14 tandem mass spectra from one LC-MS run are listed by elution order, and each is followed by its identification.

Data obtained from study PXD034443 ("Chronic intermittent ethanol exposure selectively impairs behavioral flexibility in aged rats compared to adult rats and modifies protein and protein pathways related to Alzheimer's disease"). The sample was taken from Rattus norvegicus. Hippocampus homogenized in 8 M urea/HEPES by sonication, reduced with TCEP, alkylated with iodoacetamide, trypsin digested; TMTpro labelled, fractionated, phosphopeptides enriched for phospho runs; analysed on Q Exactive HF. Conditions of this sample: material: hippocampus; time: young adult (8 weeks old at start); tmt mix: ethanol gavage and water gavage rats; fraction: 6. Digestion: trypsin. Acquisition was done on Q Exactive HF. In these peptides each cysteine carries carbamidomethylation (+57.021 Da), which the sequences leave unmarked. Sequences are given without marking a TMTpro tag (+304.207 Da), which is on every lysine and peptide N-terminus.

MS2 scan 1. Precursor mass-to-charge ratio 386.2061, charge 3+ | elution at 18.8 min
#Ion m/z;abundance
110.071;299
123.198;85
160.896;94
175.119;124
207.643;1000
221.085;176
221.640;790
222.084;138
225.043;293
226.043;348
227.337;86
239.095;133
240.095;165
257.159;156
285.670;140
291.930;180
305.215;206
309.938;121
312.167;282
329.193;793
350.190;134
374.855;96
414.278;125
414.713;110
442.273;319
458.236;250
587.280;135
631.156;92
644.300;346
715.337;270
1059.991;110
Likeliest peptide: HAGEEPGR (very high)
Elemental formula: C42[13C]7H78N14[15N]2O16 | Monoisotopic mass: 1155.5957 Da
Explained peaks:
* 110.071 = imm(H)
* 175.119 = y1
* 221.640 = b1^2
* 257.159 = b2^2
* 285.670 = b3^2
* 305.215 = cleaved tag
* 312.167 = y3-17
* 329.193 = y3
* 350.190 = b4^2
* 414.278 = a1
* 414.713 = b5^2
* 442.273 = b1
* 458.236 = y4
* 587.280 = y5
* 644.300 = y6
* 715.337 = y7

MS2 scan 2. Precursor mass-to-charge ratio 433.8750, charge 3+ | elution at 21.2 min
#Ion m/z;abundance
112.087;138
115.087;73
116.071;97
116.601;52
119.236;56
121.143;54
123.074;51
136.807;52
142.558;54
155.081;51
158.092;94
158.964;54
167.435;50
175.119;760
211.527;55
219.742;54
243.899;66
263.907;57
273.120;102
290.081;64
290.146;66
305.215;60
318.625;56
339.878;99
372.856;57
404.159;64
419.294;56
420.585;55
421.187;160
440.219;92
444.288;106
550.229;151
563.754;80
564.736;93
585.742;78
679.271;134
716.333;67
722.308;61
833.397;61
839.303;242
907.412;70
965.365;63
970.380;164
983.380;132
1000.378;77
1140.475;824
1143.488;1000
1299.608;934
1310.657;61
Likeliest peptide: RCEEMDR (very high)
Elemental formula: C44[13C]7H87N15[15N]2O18S2 | Monoisotopic mass: 1298.6032 Da
Explained peaks:
* 112.087 = imm(R-17)
* 158.092 = y1-17
* 175.119 = y1
* 273.120 = y2-17
* 290.146 = y2
* 305.215 = cleaved tag
* 404.159 = y3-17
* 421.187 = y3
* 440.219 = b4^2
* 550.229 = y4
* 679.271 = y5
* 839.303 = y6
* 1299.608 = precursor

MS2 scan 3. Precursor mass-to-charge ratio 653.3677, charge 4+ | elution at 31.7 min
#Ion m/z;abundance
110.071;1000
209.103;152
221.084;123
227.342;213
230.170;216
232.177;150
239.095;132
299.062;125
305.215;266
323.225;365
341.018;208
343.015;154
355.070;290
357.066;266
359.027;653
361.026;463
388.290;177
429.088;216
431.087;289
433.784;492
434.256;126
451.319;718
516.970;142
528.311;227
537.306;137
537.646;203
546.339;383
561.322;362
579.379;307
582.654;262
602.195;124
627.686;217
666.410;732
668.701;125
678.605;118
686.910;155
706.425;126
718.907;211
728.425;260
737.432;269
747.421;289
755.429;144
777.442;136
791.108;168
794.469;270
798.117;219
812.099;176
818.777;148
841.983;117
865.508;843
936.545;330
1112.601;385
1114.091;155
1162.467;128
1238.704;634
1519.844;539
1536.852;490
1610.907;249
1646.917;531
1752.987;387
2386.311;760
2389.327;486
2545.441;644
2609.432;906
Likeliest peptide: EKPQM[Oxidation]PTTHAAQSQK (very high)
Elemental formula: C94[13C]21H191N25[15N]6O34S | Monoisotopic mass: 2609.4417 Da
Explained peaks:
* 110.071 = imm(H)
* 305.215 = cleaved tag
* 433.784 = b2^2
* 434.256 = b1
* 451.319 = y1
* 537.306 = y7^2
* 546.339 = b4^2
* 579.379 = y2
* 582.654 = b10^3
* 666.410 = y3
* 718.907 = b7^2
* 777.442 = y4-17
* 794.469 = y4
* 865.508 = y5
* 936.545 = y6
* 1238.704 = b5
* 1519.844 = b8-18
* 1610.907 = b9-64
* 1752.987 = b11-64

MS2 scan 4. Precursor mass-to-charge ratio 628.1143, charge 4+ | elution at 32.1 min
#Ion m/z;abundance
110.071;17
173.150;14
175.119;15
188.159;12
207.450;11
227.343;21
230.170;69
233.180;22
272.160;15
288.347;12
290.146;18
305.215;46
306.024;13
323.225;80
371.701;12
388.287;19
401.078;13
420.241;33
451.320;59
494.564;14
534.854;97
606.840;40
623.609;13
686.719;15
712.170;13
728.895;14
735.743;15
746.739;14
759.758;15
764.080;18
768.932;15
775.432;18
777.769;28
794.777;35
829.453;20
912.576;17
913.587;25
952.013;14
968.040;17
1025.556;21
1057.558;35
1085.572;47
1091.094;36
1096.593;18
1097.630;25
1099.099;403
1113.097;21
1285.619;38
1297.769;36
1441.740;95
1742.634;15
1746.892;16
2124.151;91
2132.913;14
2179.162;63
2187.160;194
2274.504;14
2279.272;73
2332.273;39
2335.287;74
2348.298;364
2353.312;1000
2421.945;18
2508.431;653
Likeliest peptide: DKTSGDNDGQKK (high)
Elemental formula: C82[13C]28H185N21[15N]8O35 | Monoisotopic mass: 2508.4290 Da
Explained peaks:
* 305.215 = cleaved tag
* 420.241 = b1
* 451.320 = y1
* 534.854 = y4^2
* 606.840 = b6^2
* 623.609 = precursor-18^4
* 829.453 = y10^2
* 1297.769 = y6
* 1441.740 = b8

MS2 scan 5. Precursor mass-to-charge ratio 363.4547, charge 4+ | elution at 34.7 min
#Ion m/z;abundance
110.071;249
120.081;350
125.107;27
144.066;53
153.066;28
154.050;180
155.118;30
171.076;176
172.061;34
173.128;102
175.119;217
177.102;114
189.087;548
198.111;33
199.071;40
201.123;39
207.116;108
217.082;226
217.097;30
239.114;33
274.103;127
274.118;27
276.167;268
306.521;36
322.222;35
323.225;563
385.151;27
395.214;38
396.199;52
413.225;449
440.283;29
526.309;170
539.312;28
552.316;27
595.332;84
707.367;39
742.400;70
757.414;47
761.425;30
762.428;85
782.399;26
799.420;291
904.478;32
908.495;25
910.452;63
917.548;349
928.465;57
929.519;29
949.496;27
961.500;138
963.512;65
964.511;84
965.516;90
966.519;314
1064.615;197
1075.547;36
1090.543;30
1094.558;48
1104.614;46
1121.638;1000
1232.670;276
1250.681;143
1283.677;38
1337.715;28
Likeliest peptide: LSEGFSIHTR (high)
Elemental formula: C58[13C]7H104N16[15N]2O19 | Monoisotopic mass: 1449.7901 Da
Explained peaks:
* 110.071 = imm(H)
* 120.081 = imm(F)
* 175.119 = y1
* 198.111 = y3-18^2
* 207.116 = y3^2
* 274.103 = int(SEG)
* 276.167 = y2
* 395.214 = y3-18
* 396.199 = y3-17
* 413.225 = y3
* 526.309 = y4
* 595.332 = y5-18
* 742.400 = y6-18
* 799.420 = y7-18
* 928.465 = y8-18

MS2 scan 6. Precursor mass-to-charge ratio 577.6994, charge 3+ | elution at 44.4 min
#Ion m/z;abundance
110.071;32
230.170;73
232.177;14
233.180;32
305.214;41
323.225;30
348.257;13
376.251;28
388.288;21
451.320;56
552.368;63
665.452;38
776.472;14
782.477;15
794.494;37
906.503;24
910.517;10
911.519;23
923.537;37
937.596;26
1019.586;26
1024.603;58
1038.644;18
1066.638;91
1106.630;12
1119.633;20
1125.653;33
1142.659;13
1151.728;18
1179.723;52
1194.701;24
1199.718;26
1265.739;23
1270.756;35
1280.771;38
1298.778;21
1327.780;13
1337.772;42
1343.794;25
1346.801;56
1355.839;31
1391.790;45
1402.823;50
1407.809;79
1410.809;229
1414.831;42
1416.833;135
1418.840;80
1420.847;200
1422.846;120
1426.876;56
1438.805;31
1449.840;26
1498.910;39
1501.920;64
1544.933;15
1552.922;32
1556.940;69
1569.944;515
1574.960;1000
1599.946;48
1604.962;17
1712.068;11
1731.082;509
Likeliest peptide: AKEEITK (high)
Elemental formula: C59[13C]21H138N12[15N]6O22 | Monoisotopic mass: 1730.0760 Da
Explained peaks:
* 305.214 = cleaved tag
* 348.257 = a1
* 376.251 = b1
* 451.320 = y1
* 552.368 = y2
* 665.452 = y3
* 794.494 = y4
* 906.503 = y5-17
* 923.537 = y5
* 937.596 = b3
* 1038.644 = a4
* 1066.638 = b4
* 1151.728 = a5
* 1179.723 = b5
* 1280.771 = b6
* 1355.839 = y6
* 1731.082 = precursor

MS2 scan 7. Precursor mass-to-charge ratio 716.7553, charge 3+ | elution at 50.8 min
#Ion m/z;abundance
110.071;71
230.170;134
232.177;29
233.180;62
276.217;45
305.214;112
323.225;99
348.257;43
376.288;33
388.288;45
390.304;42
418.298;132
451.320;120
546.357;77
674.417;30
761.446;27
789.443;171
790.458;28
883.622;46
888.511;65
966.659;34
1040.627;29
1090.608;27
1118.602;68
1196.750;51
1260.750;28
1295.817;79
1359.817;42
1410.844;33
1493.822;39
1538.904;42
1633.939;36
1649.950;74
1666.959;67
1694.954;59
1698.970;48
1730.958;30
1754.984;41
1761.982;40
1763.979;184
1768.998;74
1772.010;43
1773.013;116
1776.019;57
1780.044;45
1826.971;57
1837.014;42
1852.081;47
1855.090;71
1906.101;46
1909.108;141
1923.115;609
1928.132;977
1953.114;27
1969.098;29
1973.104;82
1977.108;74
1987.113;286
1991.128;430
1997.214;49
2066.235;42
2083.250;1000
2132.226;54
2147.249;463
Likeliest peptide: LQQDVTEM[Oxidation]KK (high)
Elemental formula: C75[13C]21H165N17[15N]6O28S | Monoisotopic mass: 2147.2442 Da
Explained peaks:
* 305.214 = cleaved tag
* 390.304 = a1
* 418.298 = b1
* 451.320 = y1
* 546.357 = b2
* 674.417 = b3
* 761.446 = a4
* 789.443 = b4
* 883.622 = y2
* 888.511 = b5
* 966.659 = y3-64
* 1090.608 = a7
* 1118.602 = b7
* 1196.750 = y5-64
* 1260.750 = y5
* 1295.817 = y6-64
* 1359.817 = y6
* 1410.844 = y7-64
* 1538.904 = y8-64
* 1633.939 = b9-64
* 1666.959 = y9-64
* 1730.958 = y9

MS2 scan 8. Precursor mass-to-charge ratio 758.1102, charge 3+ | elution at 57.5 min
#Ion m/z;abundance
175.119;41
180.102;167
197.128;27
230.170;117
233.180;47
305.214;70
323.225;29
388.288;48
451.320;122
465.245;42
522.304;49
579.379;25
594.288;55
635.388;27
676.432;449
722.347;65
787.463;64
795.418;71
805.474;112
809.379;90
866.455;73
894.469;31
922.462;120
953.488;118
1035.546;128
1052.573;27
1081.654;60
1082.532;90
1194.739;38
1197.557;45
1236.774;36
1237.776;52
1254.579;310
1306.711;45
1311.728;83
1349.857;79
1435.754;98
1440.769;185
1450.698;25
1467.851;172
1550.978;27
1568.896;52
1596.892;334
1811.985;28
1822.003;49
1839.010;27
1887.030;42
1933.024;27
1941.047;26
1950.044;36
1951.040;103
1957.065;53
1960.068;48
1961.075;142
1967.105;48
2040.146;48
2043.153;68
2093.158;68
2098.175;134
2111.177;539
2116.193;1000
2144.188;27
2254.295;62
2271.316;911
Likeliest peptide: CEQSLLKEPQK (very high)
Elemental formula: C81[13C]21H173N19[15N]6O29S | Monoisotopic mass: 2271.3078 Da
Explained peaks:
* 305.214 = cleaved tag
* 451.320 = y1
* 465.245 = b1
* 579.379 = y2
* 594.288 = b2
* 676.432 = y3
* 722.347 = b3
* 787.463 = y4-18
* 805.474 = y4
* 809.379 = b4
* 894.469 = a5
* 922.462 = b5
* 1035.546 = b6
* 1237.776 = y5
* 1467.851 = b7
* 1550.978 = y8
* 1568.896 = a8
* 1596.892 = b8
* 1822.003 = b10

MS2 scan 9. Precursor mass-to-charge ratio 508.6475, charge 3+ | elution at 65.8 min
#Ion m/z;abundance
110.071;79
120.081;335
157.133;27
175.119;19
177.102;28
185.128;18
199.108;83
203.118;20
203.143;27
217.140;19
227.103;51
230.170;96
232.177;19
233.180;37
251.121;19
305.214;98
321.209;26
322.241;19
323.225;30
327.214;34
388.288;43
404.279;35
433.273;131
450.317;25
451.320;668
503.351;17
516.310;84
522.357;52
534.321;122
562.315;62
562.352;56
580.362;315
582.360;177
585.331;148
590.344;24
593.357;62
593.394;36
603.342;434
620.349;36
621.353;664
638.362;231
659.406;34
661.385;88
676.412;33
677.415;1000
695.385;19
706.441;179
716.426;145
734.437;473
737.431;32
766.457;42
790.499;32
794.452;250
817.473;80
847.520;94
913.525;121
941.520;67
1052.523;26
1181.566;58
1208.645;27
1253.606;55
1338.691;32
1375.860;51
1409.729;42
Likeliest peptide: QTSILPEK (very high)
Elemental formula: C56[13C]14H120N12[15N]4O20 | Monoisotopic mass: 1522.9216 Da
Explained peaks:
* 199.108 = int(PE-28)
* 227.103 = int(PE)
* 305.214 = cleaved tag
* 433.273 = b1
* 451.320 = y1
* 516.310 = b2-18
* 534.321 = b2
* 562.352 = y2-18
* 580.362 = y2
* 593.357 = a3
* 603.342 = b3-18
* 621.353 = b3
* 659.406 = y3-18
* 677.415 = y3
* 706.441 = a4
* 716.426 = b4-18
* 734.437 = b4
* 790.499 = y4
* 847.520 = b5

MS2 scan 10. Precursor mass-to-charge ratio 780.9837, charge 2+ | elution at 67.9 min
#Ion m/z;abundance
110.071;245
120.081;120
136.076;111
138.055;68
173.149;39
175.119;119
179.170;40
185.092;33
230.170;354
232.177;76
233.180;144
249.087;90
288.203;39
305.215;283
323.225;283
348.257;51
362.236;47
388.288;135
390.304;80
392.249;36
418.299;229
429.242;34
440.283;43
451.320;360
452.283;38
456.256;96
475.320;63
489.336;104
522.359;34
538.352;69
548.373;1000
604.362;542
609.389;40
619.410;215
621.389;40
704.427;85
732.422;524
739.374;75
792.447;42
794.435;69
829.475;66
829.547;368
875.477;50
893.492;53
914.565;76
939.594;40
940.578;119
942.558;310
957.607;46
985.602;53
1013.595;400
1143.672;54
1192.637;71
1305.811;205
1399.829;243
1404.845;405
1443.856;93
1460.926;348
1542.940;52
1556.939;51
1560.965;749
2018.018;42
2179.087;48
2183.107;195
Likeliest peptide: LADQPLAPK (very high)
Elemental formula: C59[13C]14H123N13[15N]4O19 | Monoisotopic mass: 1559.9532 Da
Explained peaks:
* 305.215 = cleaved tag
* 390.304 = a1
* 418.299 = b1
* 451.320 = y1
* 489.336 = b2
* 548.373 = y2
* 604.362 = b3
* 619.410 = y3
* 704.427 = a4
* 732.422 = b4
* 829.475 = b5
* 829.547 = y5
* 914.565 = a6
* 940.578 = y6-17
* 942.558 = b6
* 957.607 = y6
* 985.602 = a7
* 1013.595 = b7
* 1143.672 = y8
* 1560.965 = precursor

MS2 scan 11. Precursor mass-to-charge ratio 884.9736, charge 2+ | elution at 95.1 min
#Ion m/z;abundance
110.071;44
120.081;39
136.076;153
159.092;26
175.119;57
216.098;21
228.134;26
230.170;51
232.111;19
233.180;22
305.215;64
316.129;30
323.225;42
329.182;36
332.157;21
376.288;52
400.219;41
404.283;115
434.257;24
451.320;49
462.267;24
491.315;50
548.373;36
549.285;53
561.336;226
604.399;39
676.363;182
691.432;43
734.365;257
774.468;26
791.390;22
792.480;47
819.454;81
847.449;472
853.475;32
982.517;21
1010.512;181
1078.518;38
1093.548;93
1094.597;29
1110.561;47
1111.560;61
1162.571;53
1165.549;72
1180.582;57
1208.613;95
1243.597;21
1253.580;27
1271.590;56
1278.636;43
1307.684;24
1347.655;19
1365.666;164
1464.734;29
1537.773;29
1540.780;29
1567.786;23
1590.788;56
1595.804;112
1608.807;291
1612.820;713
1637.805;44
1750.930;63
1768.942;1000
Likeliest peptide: VSLSTWDDVLSSR (very high)
Elemental formula: C71[13C]7H126N18[15N]2O26 | Monoisotopic mass: 1767.9328 Da
Explained peaks:
* 159.092 = imm(W)
* 175.119 = y1
* 305.215 = cleaved tag
* 332.157 = y3-17
* 376.288 = a1
* 404.283 = b1
* 462.267 = y4
* 491.315 = b2
* 561.336 = y5
* 604.399 = b3
* 676.363 = y6
* 691.432 = b4
* 774.468 = b5-18
* 791.390 = y7
* 792.480 = b5
* 1078.518 = y9
* 1165.549 = y10
* 1208.613 = b8
* 1278.636 = y11
* 1307.684 = b9
* 1347.655 = y12-18
* 1365.666 = y12
* 1768.942 = precursor

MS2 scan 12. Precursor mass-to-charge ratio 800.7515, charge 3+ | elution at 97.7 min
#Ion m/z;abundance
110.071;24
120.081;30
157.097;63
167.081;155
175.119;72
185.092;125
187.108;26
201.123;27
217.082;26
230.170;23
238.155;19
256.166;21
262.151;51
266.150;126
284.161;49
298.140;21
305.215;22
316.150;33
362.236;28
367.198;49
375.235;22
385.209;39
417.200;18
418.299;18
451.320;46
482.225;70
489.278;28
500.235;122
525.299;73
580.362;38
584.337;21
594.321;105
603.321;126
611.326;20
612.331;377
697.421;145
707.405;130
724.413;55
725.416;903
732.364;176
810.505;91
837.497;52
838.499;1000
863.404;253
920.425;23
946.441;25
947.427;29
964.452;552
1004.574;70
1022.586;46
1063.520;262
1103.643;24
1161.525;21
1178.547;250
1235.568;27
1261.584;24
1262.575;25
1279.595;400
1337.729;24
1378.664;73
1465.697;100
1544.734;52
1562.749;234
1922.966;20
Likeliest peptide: GYSLLPSVTDVTMENNLSR (very high)
Elemental formula: C97[13C]7H171N25[15N]2O35S | Monoisotopic mass: 2399.2327 Da
Explained peaks:
* 157.097 = int(PS-28)
* 167.081 = int(PS-18)
* 175.119 = y1
* 185.092 = int(PS)
* 187.108 = int(SV)
* 201.123 = int(SL)
* 217.082 = int(TD)
* 262.151 = y2
* 266.150 = int(PSV-18)
* 284.161 = int(PSV)
* 298.140 = int(VTD-18)
* 305.215 = cleaved tag
* 316.150 = int(VTD)
* 362.236 = b1
* 375.235 = y3
* 385.209 = int(PSVT)
* 417.200 = int(TDVT)
* 489.278 = y4
* 500.235 = int(PSVTD)
* 525.299 = b2
* 584.337 = a3
* 594.321 = b3-18
* 603.321 = y5
* 612.331 = b3
* 697.421 = a4
* 707.405 = b4-18
* 725.416 = b4
* 732.364 = y6
* 810.505 = a5
* 838.499 = b5
* 863.404 = y7
* 946.441 = y8-18
* 947.427 = y8-17
* 964.452 = y8
* 1004.574 = b7-18
* 1022.586 = b7
* 1063.520 = y9
* 1103.643 = b8-18
* 1161.525 = y10-17
* 1178.547 = y10
* 1261.584 = y11-18
* 1262.575 = y11-17
* 1279.595 = y11
* 1337.729 = b10
* 1378.664 = y12
* 1465.697 = y13
* 1544.734 = y14-18
* 1562.749 = y14

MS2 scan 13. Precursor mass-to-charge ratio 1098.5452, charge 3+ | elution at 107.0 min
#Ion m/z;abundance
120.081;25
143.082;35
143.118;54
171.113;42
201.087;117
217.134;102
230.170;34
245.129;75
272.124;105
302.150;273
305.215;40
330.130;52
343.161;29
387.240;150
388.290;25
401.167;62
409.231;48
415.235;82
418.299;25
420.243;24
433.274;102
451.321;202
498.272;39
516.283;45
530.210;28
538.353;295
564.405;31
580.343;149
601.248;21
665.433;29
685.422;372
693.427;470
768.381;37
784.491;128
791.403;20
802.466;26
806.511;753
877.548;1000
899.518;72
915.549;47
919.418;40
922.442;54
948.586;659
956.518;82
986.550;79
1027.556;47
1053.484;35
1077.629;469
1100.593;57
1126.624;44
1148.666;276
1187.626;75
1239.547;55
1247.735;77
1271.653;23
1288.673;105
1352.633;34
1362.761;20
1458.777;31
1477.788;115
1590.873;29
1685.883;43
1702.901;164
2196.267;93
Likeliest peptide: EWNGMMGELLSGQADMIVAPLTINNER (high)
Elemental formula: C135[13C]7H230N36[15N]2O45S3 | Monoisotopic mass: 3292.6215 Da
Explained peaks:
* 305.215 = cleaved tag
* 791.403 = b4
* 922.442 = b5
* 956.518 = y8
* 1027.556 = y9
* 1053.484 = b6
* 1126.624 = y10
* 1239.547 = b8
* 1352.633 = b9

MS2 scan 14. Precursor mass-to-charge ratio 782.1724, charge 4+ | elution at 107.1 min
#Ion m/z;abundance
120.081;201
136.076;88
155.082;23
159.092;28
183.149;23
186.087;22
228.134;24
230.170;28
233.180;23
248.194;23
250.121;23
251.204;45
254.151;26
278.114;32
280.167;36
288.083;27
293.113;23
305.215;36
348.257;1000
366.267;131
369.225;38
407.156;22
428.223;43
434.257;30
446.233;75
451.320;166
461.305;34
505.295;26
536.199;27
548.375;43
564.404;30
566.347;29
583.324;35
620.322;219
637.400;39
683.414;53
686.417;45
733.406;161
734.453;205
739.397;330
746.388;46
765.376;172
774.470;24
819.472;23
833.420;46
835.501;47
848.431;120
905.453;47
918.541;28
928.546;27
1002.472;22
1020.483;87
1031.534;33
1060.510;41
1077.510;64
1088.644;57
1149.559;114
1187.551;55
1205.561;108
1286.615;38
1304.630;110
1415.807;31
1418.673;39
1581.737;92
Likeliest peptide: MFYSSTGAPISVMFLTPGVTPWK (high)
Elemental formula: C135[13C]14H227N27[15N]4O37S2 | Monoisotopic mass: 3124.6627 Da
Explained peaks:
* 120.081 = imm(F)
* 136.076 = imm(Y)
* 159.092 = imm(W)
* 254.151 = int(PGV)
* 305.215 = cleaved tag
* 451.320 = y1
* 583.324 = b2
* 637.400 = y2
* 734.453 = y3
* 746.388 = b3
* 833.420 = b4
* 835.501 = y4
* 1060.510 = b7-18
* 1088.644 = y7
* 1149.559 = b8